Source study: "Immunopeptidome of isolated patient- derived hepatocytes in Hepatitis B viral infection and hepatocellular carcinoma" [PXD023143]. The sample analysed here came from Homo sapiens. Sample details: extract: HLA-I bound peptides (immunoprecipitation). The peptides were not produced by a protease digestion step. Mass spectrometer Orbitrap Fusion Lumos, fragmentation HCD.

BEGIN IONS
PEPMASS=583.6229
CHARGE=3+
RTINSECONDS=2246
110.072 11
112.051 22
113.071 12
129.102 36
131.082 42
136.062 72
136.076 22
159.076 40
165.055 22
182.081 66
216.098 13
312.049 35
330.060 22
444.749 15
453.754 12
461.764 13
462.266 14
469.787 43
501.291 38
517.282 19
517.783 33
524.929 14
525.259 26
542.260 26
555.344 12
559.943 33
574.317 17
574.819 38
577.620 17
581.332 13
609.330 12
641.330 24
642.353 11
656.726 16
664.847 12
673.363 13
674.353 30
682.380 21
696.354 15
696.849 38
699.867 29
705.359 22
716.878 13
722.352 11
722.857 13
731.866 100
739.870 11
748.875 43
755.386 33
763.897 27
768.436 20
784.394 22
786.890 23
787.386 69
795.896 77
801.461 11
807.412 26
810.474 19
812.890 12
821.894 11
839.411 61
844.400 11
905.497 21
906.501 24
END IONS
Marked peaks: 731.866 y12^2; 795.896 y13^2; 787.386 y13-NH3^2; 182.081 y1; 839.411 y14^2; 469.787 y8^2; 131.082 a2; 159.076 b2; 559.943 y14^3; 674.353 y11^2; 699.867 y12-CH4SO^2; 763.897 y13-CH4SO^2; 807.412 y14-CH4SO^2; 786.890 y13-H2O^2; 784.394 b14^2; 136.076 Y immonium; 682.380 y6; 810.474 y7; 577.620 parent-H2O^3; 581.332 y5; 722.857 y12-H2O^2; 642.353 y11-CH4SO^2
Suggested sequence: ASQDM[Oxidation]FDKKTKASLY
Estimated confidence: near certain, 99%
Modified residues: oxidation on M5
Mass error: +1.0 ppm
Bond coverage: 9 of 14
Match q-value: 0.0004
Protein: Hydroxymethylglutaryl-CoA synthase, mitochondrial (HMGCS2, P54868)
Location: 359-373
Species: Homo sapiens
Order not shown by the fragments: M5-D7, K11-L14